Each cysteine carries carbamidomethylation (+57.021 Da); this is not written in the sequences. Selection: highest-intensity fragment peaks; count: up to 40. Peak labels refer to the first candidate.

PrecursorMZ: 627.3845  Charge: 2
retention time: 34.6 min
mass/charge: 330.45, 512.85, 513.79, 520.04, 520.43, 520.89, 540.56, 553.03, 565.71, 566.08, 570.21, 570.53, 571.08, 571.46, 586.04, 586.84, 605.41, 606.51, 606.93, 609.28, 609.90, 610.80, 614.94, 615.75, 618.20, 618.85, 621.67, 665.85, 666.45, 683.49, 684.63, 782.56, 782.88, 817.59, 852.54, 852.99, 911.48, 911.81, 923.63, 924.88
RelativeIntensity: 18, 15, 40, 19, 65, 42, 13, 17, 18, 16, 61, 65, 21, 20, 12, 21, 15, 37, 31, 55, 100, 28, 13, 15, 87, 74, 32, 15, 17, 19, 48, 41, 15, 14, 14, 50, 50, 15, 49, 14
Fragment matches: 570.53 -> y5, 683.49 -> y6 +L, 782.56 -> y7 +V, 911.48 -> y8 +E, 520.43 -> y9^2 +K, 684.63 -> b6, 852.54 -> b8 +PA, 540.56 -> b10^2 +VQ, 666.45 -> b6-H2O or y6-NH3, 618.20 -> precursor-H2O^2
Peptide matches:
1. TIKEVLPAVQR	99%
PTMs: none
Molecular formula: C56H100N16O16
Calculated monoisotopic mass: 1252.7503 Da
Precursor mass error: +3.3 ppm
Bonds covered: 7 of 10
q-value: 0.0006
Species: Arabidopsis thaliana
Order not shown by the fragments: T1-I2, P7-A8, V9-Q10

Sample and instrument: The sample was taken from Arabidopsis thaliana. The study searches for proteins interacting with ARGONAUTE 1 (AGO1) in Arabidopsis seedlings grown under copper deficiency or copper sufficiency. Twin-Strep-tagged AGO1 complexes from independent transgenic lines were affinity purified and identified by tandem MS, with a TST-GFP line as a control for nonspecific binding. Proteolysis: trypsin. Data were collected with CID fragmentation on Orbitrap Fusion. Fragments were measured at unit resolution, so match them within 0.5 m/z.